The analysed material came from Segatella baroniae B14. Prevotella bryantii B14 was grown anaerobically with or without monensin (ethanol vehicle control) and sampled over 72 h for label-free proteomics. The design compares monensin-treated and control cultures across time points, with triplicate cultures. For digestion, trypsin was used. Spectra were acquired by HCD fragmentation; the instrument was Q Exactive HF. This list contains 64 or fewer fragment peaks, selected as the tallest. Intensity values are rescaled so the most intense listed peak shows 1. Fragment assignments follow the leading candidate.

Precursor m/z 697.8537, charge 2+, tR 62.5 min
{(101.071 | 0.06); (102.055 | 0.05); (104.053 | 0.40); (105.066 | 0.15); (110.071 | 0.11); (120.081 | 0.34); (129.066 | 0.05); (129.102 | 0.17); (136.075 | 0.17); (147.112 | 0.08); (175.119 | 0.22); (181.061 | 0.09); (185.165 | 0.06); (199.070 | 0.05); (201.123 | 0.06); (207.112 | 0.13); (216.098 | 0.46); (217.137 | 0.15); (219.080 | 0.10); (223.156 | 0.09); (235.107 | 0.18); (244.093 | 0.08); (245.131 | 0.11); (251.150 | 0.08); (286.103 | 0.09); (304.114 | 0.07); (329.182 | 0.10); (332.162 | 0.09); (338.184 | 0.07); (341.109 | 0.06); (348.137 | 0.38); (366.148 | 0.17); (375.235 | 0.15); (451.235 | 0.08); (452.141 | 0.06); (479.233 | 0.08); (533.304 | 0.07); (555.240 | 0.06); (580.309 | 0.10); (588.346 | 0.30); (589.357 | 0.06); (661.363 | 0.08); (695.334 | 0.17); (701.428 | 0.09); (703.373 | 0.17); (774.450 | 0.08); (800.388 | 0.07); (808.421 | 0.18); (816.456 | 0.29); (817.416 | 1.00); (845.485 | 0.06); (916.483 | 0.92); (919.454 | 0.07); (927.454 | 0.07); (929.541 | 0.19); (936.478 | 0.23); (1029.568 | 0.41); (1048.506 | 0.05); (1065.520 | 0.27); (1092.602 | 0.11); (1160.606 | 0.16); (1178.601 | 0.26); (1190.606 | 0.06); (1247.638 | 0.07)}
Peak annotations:
| m/z | ion |
|---|---|
| 817.416 | y7 |
| 916.483 | y8 |
| 1029.568 | y9 |
| 104.053 | imm(M) |
| 348.137 | b3-H2O |
| 120.081 | imm(F) |
| 588.346 | y5 |
| 175.119 | y1 |
| 235.107 | b2 |
| 366.148 | b3 |
| 703.373 | y6 |
| 1160.606 | y10 |
| 217.137 | int. ML-CO |
| 375.235 | y3 |
| 207.112 | a2 |
| 245.131 | int. ML |
| 219.080 | int. SM |
| 332.162 | int. SML |
| 451.235 | a4 |
| 479.233 | b4 |
| 1247.638 | y11 |
| 800.388 | y7-NH3 |
| 201.123 | int. VT |
Rank 1: FSMLVNDNVTVR (prob. 0.90)
Molecular formula: C60H99N17O19S
Precursor error: -6.8 ppm
Matched intensity: 55%
Backbone bonds with an ion: 9 of 11
Order not shown by the fragments: N8-V9, T10-V11
Probable co-eluting peptide: SSEYIDLQTIAR (2+, m/z 698.36): b3 304.114, y6 701.428, y7 816.456, y8 929.541, y9 1092.602